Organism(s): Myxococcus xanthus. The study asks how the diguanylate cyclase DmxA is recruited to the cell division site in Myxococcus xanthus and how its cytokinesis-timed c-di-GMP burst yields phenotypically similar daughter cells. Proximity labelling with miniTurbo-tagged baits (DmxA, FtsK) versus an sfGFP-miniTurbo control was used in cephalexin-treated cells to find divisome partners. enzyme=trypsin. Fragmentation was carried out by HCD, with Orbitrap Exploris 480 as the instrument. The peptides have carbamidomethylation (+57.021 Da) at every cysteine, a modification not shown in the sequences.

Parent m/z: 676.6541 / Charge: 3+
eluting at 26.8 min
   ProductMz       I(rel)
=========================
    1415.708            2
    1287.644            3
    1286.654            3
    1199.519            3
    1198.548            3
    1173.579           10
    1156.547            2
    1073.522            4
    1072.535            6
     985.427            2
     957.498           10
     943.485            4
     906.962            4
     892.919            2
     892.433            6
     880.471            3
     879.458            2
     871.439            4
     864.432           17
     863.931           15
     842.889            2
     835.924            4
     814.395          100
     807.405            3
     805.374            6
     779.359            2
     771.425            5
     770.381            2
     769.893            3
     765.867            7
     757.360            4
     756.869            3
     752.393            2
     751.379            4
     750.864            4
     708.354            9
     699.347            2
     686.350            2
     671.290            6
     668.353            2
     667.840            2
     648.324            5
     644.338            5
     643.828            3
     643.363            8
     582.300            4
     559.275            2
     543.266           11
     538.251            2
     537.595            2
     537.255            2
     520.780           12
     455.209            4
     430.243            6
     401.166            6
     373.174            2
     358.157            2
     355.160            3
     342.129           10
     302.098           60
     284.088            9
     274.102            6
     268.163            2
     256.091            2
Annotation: 274.102 is a_3+, 284.088 is b_3-H2O+, 302.098 is b_3+, 342.129 is PDE internal, 358.157 is DEL internal, 401.166 is b_4+, 430.243 is y_3+, 455.209 is PDEL internal, 643.363 is y_5+, 643.828 is y_10++, 671.290 is PDELTD internal, 699.347 is y_11-H2O++, 708.354 is y_11++, 756.869 is y_12-H2O++, 757.360 is y_12-NH3++, 765.867 is y_12++, 771.425 is y_6+, 814.395 is y_13++, 863.931 is y_14++, 864.432 is y_14++ M+1, 957.498 is y_7+, 1072.535 is y_8+, 1156.547 is y_9-NH3+, 1173.579 is y_9+, 1286.654 is y_10+, 1415.708 is y_11+
Call: DGEVPDELTDWQGRPWK
P(correct): 99%
Alternatives: nothing close
Formula: C90H130N24O30
Monoisotopic mass: 2026.9385 Da
Intensity explained: 70%
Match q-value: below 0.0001
Protein match: Phosphoenolpyruvate carboxykinase [GTP] (pckG, A0AAE6KWQ7)
Protein positions: 351-367
Taxon: Myxococcus xanthus
Stretches of unproven order: D1-E3, G13-R14, P15-K17